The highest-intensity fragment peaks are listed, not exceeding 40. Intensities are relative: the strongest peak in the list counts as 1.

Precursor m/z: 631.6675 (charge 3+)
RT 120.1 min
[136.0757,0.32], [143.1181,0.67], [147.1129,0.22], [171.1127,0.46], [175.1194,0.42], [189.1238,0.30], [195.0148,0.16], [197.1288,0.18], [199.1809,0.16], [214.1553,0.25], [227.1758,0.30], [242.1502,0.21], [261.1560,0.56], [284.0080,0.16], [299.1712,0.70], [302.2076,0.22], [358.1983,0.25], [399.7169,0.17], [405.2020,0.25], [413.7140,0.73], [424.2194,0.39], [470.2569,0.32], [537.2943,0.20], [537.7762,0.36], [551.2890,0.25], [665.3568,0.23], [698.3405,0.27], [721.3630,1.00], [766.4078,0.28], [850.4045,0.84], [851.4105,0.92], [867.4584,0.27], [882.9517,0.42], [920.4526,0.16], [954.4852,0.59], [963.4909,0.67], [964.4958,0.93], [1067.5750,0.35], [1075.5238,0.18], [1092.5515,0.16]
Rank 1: KPTSHFQLSTTQLYNK
Estimated confidence: very high
Other contenders: none in contention
Chemical formula: C85H133N23O26
Theoretical neutral mass: 1891.9792 Da
Explained intensity: 33%
Cleavages seen: 10 of 15
Residues the ladder does not order: P2-H5, F6-Q7, Q12-L13
Matched peaks: 413.7140 is b7^2+, 954.4852 is y8, 261.1560 is y2, 882.9517 is y15^2+, 424.2194 is y3, 1067.5750 is y9, 470.2569 is b8^2+, 136.0757 is imm Y, 766.4078 is y6, 867.4584 is y7, 551.2890 is b5, 405.2020 is b7-NH3^2+, 665.3568 is y5, 147.1129 is y1

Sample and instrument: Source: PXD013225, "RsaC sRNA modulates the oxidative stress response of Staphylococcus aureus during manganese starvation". The sample was taken from Staphylococcus aureus. Cytoplasmic protein extracts from cells grown 6 h, trypsin digestion, label-free spectral count nanoLC-MS/MS (TripleTOF 5600 or Q Exactive), in triplicate. Conditions of this sample: material: cytoplasmic proteins; method: label-free nanoLC-MS/MS. For digestion, trypsin was used.